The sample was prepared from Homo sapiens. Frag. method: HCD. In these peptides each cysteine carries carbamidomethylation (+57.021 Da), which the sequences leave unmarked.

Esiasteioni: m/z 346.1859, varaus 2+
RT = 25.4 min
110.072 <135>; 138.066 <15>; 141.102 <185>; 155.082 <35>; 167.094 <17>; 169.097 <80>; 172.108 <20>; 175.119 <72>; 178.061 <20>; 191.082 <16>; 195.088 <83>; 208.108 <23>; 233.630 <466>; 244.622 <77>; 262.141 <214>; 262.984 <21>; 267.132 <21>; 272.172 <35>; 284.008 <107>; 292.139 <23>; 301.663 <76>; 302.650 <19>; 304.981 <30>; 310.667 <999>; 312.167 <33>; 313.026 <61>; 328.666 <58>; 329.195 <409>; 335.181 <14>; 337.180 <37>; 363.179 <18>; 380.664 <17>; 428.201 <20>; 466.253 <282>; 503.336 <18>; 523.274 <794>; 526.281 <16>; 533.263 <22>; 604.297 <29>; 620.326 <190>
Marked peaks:
  175.119 y1 +R
  272.172 y2 +P
  329.195 y3 +G
  466.253 y4 +H
  233.630 y4^2
  523.274 y5 +G
  262.141 y5^2
  620.326 y6 +P
  310.667 y6^2
  169.097 b2 +AP
  363.179 b4 +GH
  312.167 y3-NH3
  208.108 b3-H2O
  141.102 a2
  335.181 a4
  337.180 prec-H2O^2
  155.082 internal-PG
  167.094 internal-GH-CO
  195.088 internal-GH
  292.139 internal-PGH
  110.072 imm. H
Peptide candidates:
- APGHGPR [99%]
PTMs: none; Chemical formula: C29H46N12O8; Calculated monoisotopic mass: 690.3562 Da; Explained intensity: 86%; From protein: Transmembrane protein 160 (TMEM160, Q9NX00); Position in protein: 38-44; Protein's organism: Homo sapiens; Observed mass: 690.357 Da; Residues whose order the peaks leave open: none